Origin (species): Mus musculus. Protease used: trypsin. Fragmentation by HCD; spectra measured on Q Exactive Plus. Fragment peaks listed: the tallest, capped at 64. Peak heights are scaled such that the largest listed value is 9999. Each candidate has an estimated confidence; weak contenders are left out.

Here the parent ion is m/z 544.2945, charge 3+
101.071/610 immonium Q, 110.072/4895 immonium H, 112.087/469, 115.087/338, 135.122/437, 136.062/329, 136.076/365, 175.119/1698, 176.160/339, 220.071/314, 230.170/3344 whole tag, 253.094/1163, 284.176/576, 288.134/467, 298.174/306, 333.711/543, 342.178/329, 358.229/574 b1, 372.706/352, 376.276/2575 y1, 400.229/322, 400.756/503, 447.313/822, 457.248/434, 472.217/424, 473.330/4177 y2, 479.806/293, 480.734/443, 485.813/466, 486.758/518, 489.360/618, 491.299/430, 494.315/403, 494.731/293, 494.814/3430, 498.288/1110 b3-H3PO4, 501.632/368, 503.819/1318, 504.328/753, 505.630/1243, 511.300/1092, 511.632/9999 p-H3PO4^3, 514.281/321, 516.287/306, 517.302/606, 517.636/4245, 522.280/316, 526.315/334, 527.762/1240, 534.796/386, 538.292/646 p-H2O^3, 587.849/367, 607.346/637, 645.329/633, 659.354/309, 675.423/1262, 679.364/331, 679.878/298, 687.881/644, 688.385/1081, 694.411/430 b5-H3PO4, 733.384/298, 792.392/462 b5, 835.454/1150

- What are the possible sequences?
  {"[+229.1629]-QAS[+79.9663]PVQTHPK[+229.1629]": "high, 98%"}

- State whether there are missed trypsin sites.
  There are none.

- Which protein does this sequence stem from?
  Caspase recruitment domain family, member 6 (Card6, E9PWH2), residues 807 to 816.

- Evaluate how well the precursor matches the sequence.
  With a calculated m/z of 544.2955, the error comes to -1.8 ppm.